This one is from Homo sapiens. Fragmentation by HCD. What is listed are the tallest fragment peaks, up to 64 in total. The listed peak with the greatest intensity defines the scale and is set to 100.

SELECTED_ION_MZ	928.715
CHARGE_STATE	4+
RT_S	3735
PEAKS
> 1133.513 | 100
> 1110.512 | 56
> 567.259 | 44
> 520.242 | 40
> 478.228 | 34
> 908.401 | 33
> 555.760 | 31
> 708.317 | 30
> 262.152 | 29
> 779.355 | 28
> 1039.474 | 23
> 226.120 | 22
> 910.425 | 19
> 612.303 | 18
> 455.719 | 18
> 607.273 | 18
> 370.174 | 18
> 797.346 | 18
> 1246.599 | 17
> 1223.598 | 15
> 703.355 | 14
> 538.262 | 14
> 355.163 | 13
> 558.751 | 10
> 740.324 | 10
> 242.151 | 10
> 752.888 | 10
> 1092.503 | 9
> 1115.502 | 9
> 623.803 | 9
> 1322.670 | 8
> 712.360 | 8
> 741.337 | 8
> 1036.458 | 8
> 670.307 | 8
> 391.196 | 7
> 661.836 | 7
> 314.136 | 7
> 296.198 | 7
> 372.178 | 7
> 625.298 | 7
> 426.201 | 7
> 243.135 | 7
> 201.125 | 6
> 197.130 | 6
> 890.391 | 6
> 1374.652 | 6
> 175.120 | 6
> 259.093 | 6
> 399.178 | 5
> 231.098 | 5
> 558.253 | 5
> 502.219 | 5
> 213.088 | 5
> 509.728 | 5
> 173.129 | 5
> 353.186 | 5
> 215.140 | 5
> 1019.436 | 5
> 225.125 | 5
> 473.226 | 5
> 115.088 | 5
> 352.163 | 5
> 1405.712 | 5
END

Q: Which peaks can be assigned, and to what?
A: y1 +R (175.120), y2 +S (262.152), y3 +E (391.196), y4 +S (478.228), y5 +E (607.273), y6 +T (708.317), y7 +A (779.355), y8 +E (908.401), y9 +Q (1036.458), y10 +P (1133.513), y10^2 (567.259), y11 +L (1246.599), y11^2 (623.803), y12 +Q (1374.652), b4 (370.174), b6 +PA (538.262), b7 +S (625.298), b8 +D (740.324), b9 +G (797.346), b10 +L (910.425), b11 +E (1039.474), b12 +A (1110.512), b13 +I (1223.598), b14 +V (1322.670), y8-18 (890.391), y9-17 (1019.436), y9-18^2 (509.728), y10-18 (1115.502), y10-18^2 (558.253), y10-17^2 (558.751), b4-18 (352.163), b12-18 (1092.503), b15-18 (1405.712), internal VT-28 (173.129), internal TL-18 (197.130), internal VT (201.125), internal TE-18 (213.088), internal TL (215.140), internal LE-18 (225.125), internal PQ (226.120), internal TE (231.098), internal LQ (242.151), internal LE (243.135), internal EE (259.093), internal PQE (355.163), internal LEE (372.178), internal PQEA (426.201), internal ETLE (473.226)

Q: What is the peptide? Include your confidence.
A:
  PASNPASDGLEAIVTVTETLEELQLPQEATESESR - 0.99

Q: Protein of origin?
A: Brevican core protein (BCAN, Q96GW7), residues 368 to 402.